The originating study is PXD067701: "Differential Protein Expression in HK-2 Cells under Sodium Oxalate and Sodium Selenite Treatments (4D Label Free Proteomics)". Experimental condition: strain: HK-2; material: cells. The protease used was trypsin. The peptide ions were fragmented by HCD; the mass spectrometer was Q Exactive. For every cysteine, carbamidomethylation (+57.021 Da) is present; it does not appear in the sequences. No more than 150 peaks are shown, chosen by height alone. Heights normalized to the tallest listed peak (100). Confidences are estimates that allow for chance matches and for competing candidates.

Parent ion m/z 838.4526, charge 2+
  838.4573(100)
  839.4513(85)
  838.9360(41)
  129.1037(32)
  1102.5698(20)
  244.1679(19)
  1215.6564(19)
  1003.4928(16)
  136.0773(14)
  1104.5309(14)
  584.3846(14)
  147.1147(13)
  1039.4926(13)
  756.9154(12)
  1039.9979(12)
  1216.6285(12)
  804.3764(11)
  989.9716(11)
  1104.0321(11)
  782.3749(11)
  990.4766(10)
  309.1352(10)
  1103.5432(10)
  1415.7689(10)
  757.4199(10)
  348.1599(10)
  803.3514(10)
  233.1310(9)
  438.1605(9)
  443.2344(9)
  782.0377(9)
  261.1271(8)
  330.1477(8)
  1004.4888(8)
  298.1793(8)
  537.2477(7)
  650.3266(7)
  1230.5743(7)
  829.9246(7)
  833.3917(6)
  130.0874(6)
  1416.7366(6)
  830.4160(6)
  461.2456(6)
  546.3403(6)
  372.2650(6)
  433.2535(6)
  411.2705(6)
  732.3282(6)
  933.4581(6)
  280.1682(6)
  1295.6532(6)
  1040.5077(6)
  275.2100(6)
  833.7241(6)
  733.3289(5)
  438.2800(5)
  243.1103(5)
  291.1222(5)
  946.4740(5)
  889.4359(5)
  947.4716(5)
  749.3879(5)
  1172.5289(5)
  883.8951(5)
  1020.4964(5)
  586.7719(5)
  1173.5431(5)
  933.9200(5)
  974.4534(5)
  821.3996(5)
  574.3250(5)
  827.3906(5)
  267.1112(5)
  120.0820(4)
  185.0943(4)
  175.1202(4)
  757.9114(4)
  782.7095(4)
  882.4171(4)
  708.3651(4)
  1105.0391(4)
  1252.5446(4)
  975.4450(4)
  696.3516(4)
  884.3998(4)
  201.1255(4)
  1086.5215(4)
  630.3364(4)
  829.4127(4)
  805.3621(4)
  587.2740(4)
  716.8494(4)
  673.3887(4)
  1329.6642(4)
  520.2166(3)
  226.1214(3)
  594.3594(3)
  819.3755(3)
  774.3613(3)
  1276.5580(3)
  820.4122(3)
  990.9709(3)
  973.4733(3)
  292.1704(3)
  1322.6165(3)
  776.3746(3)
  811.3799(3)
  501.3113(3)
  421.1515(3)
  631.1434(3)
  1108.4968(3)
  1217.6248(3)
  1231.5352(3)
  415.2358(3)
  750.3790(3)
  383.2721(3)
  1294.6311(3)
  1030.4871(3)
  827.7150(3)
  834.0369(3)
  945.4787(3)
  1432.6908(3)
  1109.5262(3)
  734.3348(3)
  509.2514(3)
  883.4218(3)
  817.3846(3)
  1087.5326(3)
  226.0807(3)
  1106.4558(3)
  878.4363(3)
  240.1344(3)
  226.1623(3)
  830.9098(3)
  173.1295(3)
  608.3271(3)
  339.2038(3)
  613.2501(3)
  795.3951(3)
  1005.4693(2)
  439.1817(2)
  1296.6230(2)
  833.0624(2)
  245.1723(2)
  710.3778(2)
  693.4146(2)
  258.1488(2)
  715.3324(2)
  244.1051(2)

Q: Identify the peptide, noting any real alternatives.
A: {"YPSIIVNCVEEKPK": 0.99}

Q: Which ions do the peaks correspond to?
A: 129.10 y1-H2O, 130.09 y1-NH3, 136.08 imm Y, 147.11 y1, 233.13 a2, 243.11 b2-H2O, 244.17 y2, 245.17 y2 13C, 261.13 b2, 280.17 internal PSI-H2O, 298.18 internal PSI, 330.15 b3-H2O, 348.16 b3, 372.27 y3, 443.23 b4-H2O, 461.25 b4, 501.31 y4, 574.33 b5, 608.33 y10++, 630.34 y5, 673.39 b6, 708.37 b12-NH3++, 756.92 y13++, 757.42 y13++ 13C, 829.92 p-NH3++, 889.44 y7, 1003.49 y8, 1004.49 y8 13C, 1102.57 y9, 1215.66 y10, 1415.77 y12

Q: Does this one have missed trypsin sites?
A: None were missed.

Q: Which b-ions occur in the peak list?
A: b2, b3, b4, b5 and b6.

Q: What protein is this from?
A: 5'-3' exoribonuclease 2 (XRN2, Q9H0D6), residues 14 to 27.

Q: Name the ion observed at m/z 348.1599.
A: For m/z 348.1599, the assignment is b3: the first 3 residues (YPS), charge 1+.